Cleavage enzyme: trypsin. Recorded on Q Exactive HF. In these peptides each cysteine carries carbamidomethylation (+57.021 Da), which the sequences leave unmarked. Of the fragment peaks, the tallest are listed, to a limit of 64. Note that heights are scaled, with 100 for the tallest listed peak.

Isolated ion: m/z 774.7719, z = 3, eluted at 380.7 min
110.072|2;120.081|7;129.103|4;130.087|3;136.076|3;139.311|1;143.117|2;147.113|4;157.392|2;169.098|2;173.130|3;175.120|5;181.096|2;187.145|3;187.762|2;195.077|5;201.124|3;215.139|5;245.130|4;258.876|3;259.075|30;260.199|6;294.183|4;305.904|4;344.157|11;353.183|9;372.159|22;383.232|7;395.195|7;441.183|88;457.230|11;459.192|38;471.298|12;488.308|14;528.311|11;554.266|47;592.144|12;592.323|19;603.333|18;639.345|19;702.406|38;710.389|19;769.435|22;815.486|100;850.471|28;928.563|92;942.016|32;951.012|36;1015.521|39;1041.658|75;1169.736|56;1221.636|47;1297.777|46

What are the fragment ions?
129.103 y1-18; 130.087 y1-17; 147.113 y1; 169.098 int AP; 173.130 int LS-28; 187.145 int TL-28; 195.077 b2-64; 201.124 int LS; 215.139 int TL; 259.075 b2; 260.199 y2; 372.159 b3; 383.232 int IAPT; 395.195 b4-64; 441.183 b4-18; 457.230 int LVDE; 459.192 b4; 488.308 y4; 554.266 b5-18; 603.333 y5; 639.345 int PTLAQQ; 702.406 y6; 815.486 y7; 928.563 y8; 1041.658 y9; 1297.777 y11

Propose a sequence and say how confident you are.
1. (pyro)-QM(ox)LSIAPTLAQQLLLVDEVLK (high)

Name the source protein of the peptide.
Putative TCP-1 chaperonin (BN1205_009820, B9PVE9, Toxoplasma gondii), residues 508 to 528.

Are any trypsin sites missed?
Count: 0.

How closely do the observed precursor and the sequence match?
Theoretical m/z = 774.7712, thus error = +1.0 ppm.